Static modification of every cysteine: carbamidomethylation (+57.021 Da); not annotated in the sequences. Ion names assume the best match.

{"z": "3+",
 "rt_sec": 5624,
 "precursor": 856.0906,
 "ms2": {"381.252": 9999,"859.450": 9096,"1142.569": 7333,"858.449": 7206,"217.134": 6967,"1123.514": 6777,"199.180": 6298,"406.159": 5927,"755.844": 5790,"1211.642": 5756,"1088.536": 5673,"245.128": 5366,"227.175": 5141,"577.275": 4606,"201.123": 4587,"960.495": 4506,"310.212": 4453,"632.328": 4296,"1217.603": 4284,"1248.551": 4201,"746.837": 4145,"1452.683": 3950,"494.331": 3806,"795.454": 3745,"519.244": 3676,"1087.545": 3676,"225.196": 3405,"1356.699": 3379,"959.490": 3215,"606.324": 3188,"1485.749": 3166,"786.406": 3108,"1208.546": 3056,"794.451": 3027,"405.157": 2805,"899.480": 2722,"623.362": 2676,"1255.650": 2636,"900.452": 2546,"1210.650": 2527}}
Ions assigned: 1123.514 = y9, 406.159 = b3 +[Acetyl]-YAE, 519.244 = b4 +L, 632.328 = b5 +L
Ranked matches:
  [Acetyl]-YAELLVSQGVVNQPEYEEEISK [tentative, 40%]
Neutral mass: 2565.250 Da

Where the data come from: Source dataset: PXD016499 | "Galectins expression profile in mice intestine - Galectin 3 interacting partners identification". Sampled organism(s): Mus musculus. The sample: strain: C57BL/6; material: jejunum enterocytes. Peptides were generated by digestion with trypsin. For these spectra the fragmentation method was HCD.